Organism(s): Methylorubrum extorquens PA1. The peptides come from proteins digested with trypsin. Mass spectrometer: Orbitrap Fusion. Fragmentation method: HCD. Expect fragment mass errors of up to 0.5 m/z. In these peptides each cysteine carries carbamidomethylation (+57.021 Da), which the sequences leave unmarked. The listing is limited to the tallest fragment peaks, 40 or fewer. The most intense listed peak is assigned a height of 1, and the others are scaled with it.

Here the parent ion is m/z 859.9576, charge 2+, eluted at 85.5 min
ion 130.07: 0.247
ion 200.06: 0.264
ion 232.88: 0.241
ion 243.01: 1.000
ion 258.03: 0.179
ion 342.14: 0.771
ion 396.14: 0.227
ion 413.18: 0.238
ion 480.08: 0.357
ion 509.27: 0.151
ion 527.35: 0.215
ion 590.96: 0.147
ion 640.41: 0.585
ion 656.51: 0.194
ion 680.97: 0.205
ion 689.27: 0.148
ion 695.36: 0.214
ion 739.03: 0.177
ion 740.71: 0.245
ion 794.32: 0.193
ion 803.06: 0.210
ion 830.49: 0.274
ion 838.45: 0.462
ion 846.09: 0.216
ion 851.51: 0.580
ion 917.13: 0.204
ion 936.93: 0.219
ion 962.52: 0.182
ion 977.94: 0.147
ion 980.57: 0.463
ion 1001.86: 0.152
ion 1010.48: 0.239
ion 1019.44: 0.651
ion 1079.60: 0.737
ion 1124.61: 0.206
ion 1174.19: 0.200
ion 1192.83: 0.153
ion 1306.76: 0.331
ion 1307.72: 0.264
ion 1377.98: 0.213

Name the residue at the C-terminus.
K (lysine).

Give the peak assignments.
480.08 -> y4, 695.36 -> y6, 794.32 -> y7, 851.51 -> y8, 980.57 -> y9, 1079.60 -> y10, 1192.83 -> y11, 1306.76 -> y12, 1377.98 -> y13, 689.27 -> y13++, 739.03 -> y14++, 803.06 -> y15++, 243.01 -> b2, 342.14 -> b3, 413.18 -> b4, 527.35 -> b5, 640.41 -> b6, 130.07 -> y1-NH3, 962.52 -> y9-H2O, 396.14 -> b4-NH3, 509.27 -> b5-H2O, 1307.72 -> y12 iso1

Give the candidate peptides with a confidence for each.
(carb)-AQVANLVEGVSKGFEK
Estimated confidence: fairly high, 85%
Next best: none found